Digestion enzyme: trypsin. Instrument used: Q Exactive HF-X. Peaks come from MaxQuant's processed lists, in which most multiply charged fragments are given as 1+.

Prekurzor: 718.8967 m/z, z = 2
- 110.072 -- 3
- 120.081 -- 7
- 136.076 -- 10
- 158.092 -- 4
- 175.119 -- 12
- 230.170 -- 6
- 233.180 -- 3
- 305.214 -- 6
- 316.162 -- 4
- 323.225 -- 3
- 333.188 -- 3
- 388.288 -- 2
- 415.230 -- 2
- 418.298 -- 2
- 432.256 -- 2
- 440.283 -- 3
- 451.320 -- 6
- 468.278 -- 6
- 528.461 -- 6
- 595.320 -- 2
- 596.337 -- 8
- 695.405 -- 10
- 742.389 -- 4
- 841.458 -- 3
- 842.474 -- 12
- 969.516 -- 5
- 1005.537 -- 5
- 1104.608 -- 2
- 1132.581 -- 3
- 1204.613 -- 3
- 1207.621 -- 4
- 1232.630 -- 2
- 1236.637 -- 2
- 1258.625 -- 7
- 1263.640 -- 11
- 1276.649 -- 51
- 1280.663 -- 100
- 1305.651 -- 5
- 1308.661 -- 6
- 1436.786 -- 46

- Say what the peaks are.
  precursor 1436.786; b4 842.474; y1 175.119; b3 695.405; immonium Y 136.076; b2 596.337; immonium F 120.081; b1 468.278; tag ion 305.214; y8 969.516; b5 1005.537; y1-NH3 158.092; y6 742.389; y3-NH3 316.162; a1 440.283; y7 841.458; y3 333.188; y5 595.320; y4 432.256; b6 1104.608; y4-NH3 415.230

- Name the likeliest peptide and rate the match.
  1. [TMTpro]-YQVFYVGTR (0.99)